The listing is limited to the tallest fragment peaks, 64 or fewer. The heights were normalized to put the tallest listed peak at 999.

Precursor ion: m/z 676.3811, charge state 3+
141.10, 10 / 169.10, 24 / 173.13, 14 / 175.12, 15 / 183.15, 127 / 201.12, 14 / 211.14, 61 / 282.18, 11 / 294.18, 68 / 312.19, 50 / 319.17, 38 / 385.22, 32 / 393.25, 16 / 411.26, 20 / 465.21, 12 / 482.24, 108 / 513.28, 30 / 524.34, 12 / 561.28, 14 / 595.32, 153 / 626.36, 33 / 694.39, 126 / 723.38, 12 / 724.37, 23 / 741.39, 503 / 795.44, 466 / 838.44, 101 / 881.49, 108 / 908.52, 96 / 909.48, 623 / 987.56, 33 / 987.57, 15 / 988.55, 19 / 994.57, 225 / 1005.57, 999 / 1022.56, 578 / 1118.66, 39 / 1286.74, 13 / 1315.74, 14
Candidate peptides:
1) RLDQLDPALPITVLYGSR (0.99)
Molecular formula: C91H151N25O27
Intensity explained: 99%
Protein: 1-acylglycerol-3-phosphate O-acyltransferase ABHD5 (LOC113503193, A0A7E5WKH5)
Position in protein: 316-333
Organism: Trichoplusia ni
Precursor neutral mass: 2026.121 Da
Residues the ladder does not order: R1-D3, G16-S17
Labelled peaks:
141.10, 10 <PA-28 internal> / 169.10, 24 <PA internal> / 173.13, 14 <TV-28 internal> / 175.12, 15 <y1> / 183.15, 127 <LP-28 internal> / 201.12, 14 <TV internal> / 211.14, 61 <LP internal> / 282.18, 11 <PAL internal> / 294.18, 68 <PIT-18 internal> / 312.19, 50 <PIT internal> / 319.17, 38 <y3> / 385.22, 32 <b3> / 393.25, 16 <?> / 411.26, 20 <PITV internal> / 465.21, 12 <y4-17> / 482.24, 108 <y4> / 513.28, 30 <b4> / 524.34, 12 <PITVL internal> / 561.28, 14 <?> / 595.32, 153 <y5> / 626.36, 33 <b5> / 694.39, 126 <y6> / 723.38, 12 <b6-18> / 724.37, 23 <b6-17> / 741.39, 503 <b6> / 795.44, 466 <y7> / 838.44, 101 <b7> / 881.49, 108 <a8> / 908.52, 96 <y8> / 909.48, 623 <b8> / 987.56, 33 <y9-18> / 987.57, 15 <?> / 988.55, 19 <y9-17> / 994.57, 225 <a9> / 1005.57, 999 <y9> / 1022.56, 578 <b9> / 1118.66, 39 <y10> / 1286.74, 13 <y12> / 1315.74, 14 <b12-18>

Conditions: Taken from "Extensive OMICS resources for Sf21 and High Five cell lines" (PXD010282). The study covers Spodoptera frugiperda and Trichoplusia ni. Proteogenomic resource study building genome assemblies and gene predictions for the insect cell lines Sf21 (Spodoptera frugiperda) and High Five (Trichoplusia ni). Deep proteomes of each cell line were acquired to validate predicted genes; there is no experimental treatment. Experimental condition: strain: High Five; material: cells; extract: tryptic peptides, high pH reversed-phase prefractionated; method: MaxQuant Andromeda peak list, HCD FTMS. The proteins underwent trypsin digestion. Multiply charged fragments may be listed at their singly charged m/z, since the data were charge-deconvoluted.